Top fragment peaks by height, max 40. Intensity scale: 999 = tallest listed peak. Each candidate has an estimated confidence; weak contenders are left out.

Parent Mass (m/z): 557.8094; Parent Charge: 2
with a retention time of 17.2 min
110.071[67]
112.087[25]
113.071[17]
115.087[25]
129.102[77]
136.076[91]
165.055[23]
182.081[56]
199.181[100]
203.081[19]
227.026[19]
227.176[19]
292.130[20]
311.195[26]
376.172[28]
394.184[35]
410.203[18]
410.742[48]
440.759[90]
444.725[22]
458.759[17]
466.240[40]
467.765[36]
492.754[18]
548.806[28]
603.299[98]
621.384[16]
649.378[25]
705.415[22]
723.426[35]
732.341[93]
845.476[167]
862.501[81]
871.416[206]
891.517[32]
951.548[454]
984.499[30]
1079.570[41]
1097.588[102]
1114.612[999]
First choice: LIREHGRAY (confidence 99%)
Modifications: none | Formula: C49H79N17O13 | Mass error: -0.1 ppm | Share of listed intensity explained: 65% | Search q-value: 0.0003 | Protein match: MORF4 family-associated protein 1-like 1 (MRFAP1L1, Q96HT8) | Location: 42-50 | Species: Homo sapiens | Order taken from the database: G6-R7
Peak labels: 182.081 -> y(1) | 466.240 -> y(4) | 603.299 -> y(5) | 732.341 -> y(6) | 444.725 -> y(7)^2 | 227.176 -> b(2) | 649.378 -> b(5) | 862.501 -> b(7) | 871.416 -> y(7)-NH3 | 984.499 -> y(8)-NH3 | 492.754 -> y(8)-NH3^2 | 845.476 -> b(7)-NH3 | 458.759 -> b(8)-NH3^2 | 199.181 -> a(2) | 621.384 -> a(5) | 548.806 -> precursor-H2O^2 | 1114.612 -> precursor | 110.071 -> immonium H | 112.087 -> immonium R-NH3 | 136.076 -> immonium Y

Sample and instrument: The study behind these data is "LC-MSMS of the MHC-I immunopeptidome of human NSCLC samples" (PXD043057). Organism of origin: Homo sapiens. Conditions of this sample: material: lung tumor tissue; clinical group: non-small cell lung carcinoma; extract: MHC class I immunoprecipitation (W6/32), eluted peptides. These peptides were analyzed without prior protease digestion. The instrument was orbitrap.